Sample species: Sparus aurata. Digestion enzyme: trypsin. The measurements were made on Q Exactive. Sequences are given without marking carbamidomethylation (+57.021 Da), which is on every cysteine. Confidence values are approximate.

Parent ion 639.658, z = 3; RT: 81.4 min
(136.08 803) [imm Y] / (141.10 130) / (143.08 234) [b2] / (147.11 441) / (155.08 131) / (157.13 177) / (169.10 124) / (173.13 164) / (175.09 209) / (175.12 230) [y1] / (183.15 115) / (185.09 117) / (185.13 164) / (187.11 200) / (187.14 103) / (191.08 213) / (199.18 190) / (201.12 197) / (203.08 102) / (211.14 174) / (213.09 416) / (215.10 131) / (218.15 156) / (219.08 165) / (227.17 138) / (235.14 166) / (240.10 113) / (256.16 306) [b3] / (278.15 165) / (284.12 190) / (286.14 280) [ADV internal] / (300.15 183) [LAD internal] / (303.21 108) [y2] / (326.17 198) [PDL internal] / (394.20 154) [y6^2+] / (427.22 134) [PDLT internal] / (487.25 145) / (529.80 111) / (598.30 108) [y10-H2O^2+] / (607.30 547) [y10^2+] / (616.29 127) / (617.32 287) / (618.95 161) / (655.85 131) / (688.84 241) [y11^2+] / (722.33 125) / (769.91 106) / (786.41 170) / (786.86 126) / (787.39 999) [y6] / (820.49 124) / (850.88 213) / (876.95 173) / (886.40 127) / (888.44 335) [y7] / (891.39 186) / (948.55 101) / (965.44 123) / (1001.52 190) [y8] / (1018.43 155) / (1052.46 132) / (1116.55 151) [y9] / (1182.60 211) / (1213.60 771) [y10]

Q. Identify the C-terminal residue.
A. Arginine (R).

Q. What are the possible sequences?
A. AALADVYPDLTPEEEKR (confidence 99%)